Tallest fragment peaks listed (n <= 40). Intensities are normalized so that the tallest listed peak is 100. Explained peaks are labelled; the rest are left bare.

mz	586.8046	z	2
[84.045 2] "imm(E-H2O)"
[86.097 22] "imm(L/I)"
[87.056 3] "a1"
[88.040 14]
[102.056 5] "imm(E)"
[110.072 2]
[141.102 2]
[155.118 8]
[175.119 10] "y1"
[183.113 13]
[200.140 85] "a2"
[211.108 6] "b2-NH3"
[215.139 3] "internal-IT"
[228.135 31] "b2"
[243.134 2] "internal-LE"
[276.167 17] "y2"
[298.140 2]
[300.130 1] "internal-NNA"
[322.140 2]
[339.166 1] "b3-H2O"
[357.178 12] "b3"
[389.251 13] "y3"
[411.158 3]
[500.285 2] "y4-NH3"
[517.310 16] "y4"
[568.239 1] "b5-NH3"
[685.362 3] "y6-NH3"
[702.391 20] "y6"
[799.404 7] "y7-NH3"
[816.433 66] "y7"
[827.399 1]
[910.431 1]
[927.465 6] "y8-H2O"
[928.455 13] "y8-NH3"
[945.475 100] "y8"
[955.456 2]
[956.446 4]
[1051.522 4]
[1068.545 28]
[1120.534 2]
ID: NLENNAQITR, firm, 99%
Modifications: none | Chemical formula: C47H81N17O18 | Theoretical neutral mass: 1171.5945 Da | Matched intensity: 83% | Bonds covered: 7 of 9 | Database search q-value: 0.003 | From protein: RemA (remA, A5FLS4) | Organism: Flavobacterium johnsoniae | Neutral mass: 1171.595 Da | Cleavage: one end was not made by the enzyme | Residues the ladder does not order: N1-L2, N5-A6

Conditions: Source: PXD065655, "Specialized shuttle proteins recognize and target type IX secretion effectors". Sample from Flavobacterium johnsoniae. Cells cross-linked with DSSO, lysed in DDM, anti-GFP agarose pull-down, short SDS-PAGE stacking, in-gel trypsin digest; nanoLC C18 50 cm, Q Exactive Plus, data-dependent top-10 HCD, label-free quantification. Conditions of this sample: strain: CJ1827 (streptomycin-resistant derivative of ATCC 17061); material: cell lysate; medium: Casitone Yeast Extract (CYE); extract: anti-GFP co-immunoprecipitation after DSSO cross-linking. Digestion protease: trypsin. Measured on Q Exactive Plus. Processing: isotope clusters collapsed and converted to charge 1; other peaks left as measured.